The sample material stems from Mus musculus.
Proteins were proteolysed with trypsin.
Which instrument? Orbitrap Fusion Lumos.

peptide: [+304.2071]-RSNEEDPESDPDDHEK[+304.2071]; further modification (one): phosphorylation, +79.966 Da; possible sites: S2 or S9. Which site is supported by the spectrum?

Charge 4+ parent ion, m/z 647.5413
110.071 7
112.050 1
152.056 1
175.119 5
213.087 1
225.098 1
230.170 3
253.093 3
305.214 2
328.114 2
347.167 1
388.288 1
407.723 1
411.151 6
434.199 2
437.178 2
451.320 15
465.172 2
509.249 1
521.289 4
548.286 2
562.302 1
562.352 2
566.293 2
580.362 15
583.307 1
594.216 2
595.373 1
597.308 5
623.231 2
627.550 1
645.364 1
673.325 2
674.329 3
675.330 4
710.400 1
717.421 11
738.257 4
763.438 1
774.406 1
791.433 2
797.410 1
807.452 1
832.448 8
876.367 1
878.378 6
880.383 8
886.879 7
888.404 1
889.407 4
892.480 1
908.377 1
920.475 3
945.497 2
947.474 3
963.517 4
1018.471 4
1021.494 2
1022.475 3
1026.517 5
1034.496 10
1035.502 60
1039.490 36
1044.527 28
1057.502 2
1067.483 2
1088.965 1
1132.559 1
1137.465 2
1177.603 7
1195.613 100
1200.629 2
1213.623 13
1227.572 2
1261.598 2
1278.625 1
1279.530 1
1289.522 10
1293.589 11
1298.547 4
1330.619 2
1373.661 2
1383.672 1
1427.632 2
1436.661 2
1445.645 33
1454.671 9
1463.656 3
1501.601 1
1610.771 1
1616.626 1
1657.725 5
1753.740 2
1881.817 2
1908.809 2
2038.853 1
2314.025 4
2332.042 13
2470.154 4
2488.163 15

Site = S9; peptide = [+304.2071]-RSNEEDPES[+79.9663]DPDDHEK[+304.2071]. Judged by b5 at 920.475, b6 at 1035.502 and b8 at 1261.598, the fit is to S9 and not to S2.

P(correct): 0.99
What each peak is:
mz,ion
110.071,Imm-H
305.214,tag ion
328.114,internal-DPD
407.723,y4-18^2+
451.320,y1
465.172,internal-PDDH
509.249,b6-18^2+
562.352,y2-18
580.362,y2
594.216,internal-PDDHE
645.364,b3-17
717.421,y3
763.438,a4
774.406,b4-17
791.433,b4
832.448,y4
886.879,b13-98^2+
892.480,a5
920.475,b5
947.474,y5
1018.471,b6-17
1026.517,y6-18
1035.502,b6
1044.527,y6
1132.559,b7
1261.598,b8
1330.619,b9-98
1445.645,b10-98
1454.671,y10-98
1657.725,b12-98
2038.853,b15-98